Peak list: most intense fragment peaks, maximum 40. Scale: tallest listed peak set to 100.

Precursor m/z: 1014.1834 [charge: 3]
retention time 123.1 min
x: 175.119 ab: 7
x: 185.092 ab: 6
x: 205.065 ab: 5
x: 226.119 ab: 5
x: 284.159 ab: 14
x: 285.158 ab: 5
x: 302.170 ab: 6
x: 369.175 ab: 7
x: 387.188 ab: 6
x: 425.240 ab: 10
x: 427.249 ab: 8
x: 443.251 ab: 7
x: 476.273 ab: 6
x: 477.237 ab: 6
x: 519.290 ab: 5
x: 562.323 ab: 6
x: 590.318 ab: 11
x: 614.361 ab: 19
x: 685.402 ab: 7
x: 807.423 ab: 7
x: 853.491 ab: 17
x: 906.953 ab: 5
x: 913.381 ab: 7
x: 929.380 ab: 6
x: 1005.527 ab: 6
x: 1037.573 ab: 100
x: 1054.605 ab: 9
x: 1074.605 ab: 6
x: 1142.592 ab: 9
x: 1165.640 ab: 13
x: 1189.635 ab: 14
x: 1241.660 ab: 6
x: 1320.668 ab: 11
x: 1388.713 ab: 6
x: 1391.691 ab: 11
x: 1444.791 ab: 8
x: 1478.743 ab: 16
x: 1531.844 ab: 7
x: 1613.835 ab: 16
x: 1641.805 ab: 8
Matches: {"EISLFPMNQQAQDLLM(ox)GAPSPAAPTQLR": "about even, 55%", "EISLFPM(ox)NQQAQDLLMGAPSPAAPTQLR": "less likely, 35%"}
Localization is not certain.
Matched peaks for the first candidate:
175.119 → y1
614.361 → y5
685.402 → y6
853.491 → y8
427.249 → y8(2+)
1037.573 → y10
519.290 → y10(2+)
1165.640 → y12
443.251 → b4
590.318 → b5
425.240 → b4-18
302.170 → a3
562.323 → a5
185.092 → internal PS
205.065 → internal M(ox)G
226.119 → internal GAP

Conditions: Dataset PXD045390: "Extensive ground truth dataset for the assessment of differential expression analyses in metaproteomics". FASP (pure cultures, matrix 1) or S-Trap (matrices 2, 3) lysis and tryptic digestion, C18 desalting; peptides mixed at defined ratios; 1 µg on 75 cm C18 nanoLC, 140 min gradient, Orbitrap Exploris 480 DDA top15. Digestion protease: trypsin. Note that the data were acquired on Orbitrap Exploris 480 with HCD fragmentation.